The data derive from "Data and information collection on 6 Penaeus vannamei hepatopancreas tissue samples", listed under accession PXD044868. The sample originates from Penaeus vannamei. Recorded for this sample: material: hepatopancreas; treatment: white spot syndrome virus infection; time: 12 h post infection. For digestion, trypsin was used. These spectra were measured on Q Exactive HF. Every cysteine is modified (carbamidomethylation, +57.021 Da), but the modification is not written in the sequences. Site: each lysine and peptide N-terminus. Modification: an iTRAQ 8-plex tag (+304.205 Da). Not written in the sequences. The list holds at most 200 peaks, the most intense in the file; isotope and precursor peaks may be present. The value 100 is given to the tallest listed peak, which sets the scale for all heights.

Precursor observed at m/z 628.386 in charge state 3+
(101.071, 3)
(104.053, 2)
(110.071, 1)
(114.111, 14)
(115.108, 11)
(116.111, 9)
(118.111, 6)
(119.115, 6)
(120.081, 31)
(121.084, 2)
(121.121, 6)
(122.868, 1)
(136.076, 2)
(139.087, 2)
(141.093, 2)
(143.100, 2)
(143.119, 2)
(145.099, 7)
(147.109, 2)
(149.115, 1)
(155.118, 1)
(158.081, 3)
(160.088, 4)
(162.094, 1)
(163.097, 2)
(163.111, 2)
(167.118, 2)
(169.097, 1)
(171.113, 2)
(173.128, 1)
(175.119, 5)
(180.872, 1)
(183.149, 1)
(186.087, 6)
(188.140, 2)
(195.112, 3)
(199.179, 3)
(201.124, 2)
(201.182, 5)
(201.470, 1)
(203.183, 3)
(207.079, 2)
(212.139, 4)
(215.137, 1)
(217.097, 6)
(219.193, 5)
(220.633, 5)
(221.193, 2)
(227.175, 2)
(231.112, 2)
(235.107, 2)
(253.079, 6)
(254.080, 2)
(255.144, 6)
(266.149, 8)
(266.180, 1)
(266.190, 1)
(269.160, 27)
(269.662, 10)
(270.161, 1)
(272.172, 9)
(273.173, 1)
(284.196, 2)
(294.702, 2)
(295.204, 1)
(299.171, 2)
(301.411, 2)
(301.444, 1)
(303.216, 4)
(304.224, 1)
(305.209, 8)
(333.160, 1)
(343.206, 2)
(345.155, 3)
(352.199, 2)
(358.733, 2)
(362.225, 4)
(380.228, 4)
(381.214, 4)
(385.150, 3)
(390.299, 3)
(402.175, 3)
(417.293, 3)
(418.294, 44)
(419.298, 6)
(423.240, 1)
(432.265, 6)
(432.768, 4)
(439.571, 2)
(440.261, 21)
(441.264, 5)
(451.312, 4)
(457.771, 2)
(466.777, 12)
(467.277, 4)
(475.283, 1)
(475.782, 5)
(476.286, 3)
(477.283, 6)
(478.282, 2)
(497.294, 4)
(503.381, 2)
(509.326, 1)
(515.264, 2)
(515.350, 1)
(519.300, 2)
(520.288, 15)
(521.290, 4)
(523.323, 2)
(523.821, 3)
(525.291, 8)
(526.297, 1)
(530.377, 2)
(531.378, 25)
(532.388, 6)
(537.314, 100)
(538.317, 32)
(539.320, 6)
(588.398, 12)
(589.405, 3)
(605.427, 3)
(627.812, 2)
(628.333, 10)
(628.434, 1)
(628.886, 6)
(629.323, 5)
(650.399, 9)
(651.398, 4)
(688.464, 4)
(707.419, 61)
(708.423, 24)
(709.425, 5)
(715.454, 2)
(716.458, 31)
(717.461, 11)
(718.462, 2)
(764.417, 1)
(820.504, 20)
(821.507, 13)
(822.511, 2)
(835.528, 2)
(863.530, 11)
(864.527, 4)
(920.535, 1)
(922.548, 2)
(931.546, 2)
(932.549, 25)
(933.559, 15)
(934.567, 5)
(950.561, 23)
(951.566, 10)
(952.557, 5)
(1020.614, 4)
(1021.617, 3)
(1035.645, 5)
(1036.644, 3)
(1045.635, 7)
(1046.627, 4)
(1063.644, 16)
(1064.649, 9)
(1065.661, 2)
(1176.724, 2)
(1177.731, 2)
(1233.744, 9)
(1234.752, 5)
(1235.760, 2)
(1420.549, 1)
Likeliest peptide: LLGQFSLIGIPPAPR
Match probability: 99%
Modifications: only the fixed ones
Chemical formula: C82[13C]7H147N22[15N]O21
Calculated mass: 1882.1347 Da
Intensity explained: 74%
Bond coverage: 14 of 14
Order not shown by the fragments: none
Interpreted peaks:
Imm-Q	101.071
tag reporter	114.111
tag reporter	115.108
tag reporter	116.111
tag reporter	118.111
tag reporter	119.115
tag reporter	121.121
int LG-CO	143.119
int PP-CO	167.118
int PA	169.097
int LG	171.113
int SL-CO	173.128
y1	175.119
int GQ	186.087
int PP	195.112
int LI-CO	199.179
int SL	201.124
int FS-H2O	217.097
y4^2+	220.633
int LI	227.175
int FS	235.107
y2-NH3	255.144
int PPA	266.149
y5^2+	269.160
y5^2+ M+1	269.662
y5^2+ M+2	270.161
y2	272.172
y2 M+1	273.173
int LIG	284.196
int LGQ	299.171
y3	343.206
a1	390.299
b1	418.294
b1 M+1	419.298
y4-NH3	423.240
y4	440.261
y4 M+1	441.264
a2	503.381
y5-NH3	520.288
y5-NH3 M+1	521.290
b2	531.378
y5	537.314
y5 M+1	538.317
y5 M+2	539.320
b3	588.398
b3 M+1	589.405
y6	650.399
y6 M+1	651.398
a4	688.464
y7	707.419
y7 M+1	708.423
y7 M+2	709.425
b4	716.458
b4 M+1	717.461
b4 M+2	718.462
y8	820.504
y8 M+1	821.507
y8 M+2	822.511
a5	835.528
b5	863.530
b5 M+1	864.527
b6-H2O	932.549
b6-H2O M+1	933.559
b6-H2O M+2	934.567
b6	950.561
b6 M+1	951.566
y10	1020.614
y10 M+1	1021.617
a7	1035.645
a7 M+1	1036.644
b7-H2O	1045.635
b7	1063.644
b7 M+1	1064.649
b7 M+2	1065.661
b8	1176.724
b8 M+1	1177.731
b9	1233.744
b9 M+1	1234.752
b9 M+2	1235.760